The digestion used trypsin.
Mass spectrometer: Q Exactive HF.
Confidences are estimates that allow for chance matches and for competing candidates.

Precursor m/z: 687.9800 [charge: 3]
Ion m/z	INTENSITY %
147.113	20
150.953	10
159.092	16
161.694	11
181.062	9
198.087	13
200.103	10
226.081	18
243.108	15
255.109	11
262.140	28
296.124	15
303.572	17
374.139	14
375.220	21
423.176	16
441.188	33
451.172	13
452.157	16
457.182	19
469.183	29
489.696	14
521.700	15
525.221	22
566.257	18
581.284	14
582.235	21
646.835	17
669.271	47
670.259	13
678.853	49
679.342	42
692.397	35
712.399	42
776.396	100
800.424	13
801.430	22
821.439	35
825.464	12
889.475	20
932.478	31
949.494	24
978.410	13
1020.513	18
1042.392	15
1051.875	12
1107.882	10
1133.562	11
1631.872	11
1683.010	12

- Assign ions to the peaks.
  147.113	y1 +K
262.140	y2 +D
375.220	y3 +L
692.397	y6 +FGI
821.439	y7 +E
949.494	y8 +Q
582.235	b4
669.271	b5 +S
457.182	b7^2 +PM[Oxidation]
1042.392	b8 +E
521.700	b8^2
932.478	y8-NH3
255.109	b2-NH3
374.139	int. PM[Oxidation]E

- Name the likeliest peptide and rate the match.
  1. DRYM[Oxidation]SPM[Oxidation]EAQEFGILDK, 99%